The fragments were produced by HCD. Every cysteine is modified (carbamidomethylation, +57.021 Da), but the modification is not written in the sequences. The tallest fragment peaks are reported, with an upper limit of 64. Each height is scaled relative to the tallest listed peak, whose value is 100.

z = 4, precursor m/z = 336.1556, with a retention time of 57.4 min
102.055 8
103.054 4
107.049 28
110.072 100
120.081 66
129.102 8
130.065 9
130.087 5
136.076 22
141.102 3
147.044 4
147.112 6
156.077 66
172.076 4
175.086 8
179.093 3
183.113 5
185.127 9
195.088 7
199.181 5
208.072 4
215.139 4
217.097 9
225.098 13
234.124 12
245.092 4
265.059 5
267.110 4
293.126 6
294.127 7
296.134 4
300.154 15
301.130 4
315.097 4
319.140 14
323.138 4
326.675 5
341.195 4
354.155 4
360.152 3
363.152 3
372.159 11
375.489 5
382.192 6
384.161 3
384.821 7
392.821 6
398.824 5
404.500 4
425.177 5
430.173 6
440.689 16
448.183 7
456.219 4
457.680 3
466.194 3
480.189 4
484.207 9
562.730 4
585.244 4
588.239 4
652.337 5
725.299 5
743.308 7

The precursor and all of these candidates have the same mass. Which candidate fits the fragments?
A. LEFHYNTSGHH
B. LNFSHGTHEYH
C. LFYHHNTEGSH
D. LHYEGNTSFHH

The answer is B. Matched b and y ion counts: 1 for A, 12 for B, 1 for C and 1 for D.

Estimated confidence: very strong, 99%
Matched peaks:
mz,ion
156.08,y1
319.14,y2
448.18,y3
585.24,y4
293.13,y4 2+
743.31,y6
372.16,y6 2+
440.69,y7 2+
294.13,y7 3+
484.21,y8 2+
323.14,y8 3+
300.15,b5 2+
301.13,y2-H2O
430.17,y3-H2O
725.30,y6-H2O
363.15,y6-H2O 2+
195.09,int HG
225.10,int SH
267.11,int HE
296.13,int HGT
425.18,int GTHE
102.06,imm. E
110.07,imm. H
120.08,imm. F
136.08,imm. Y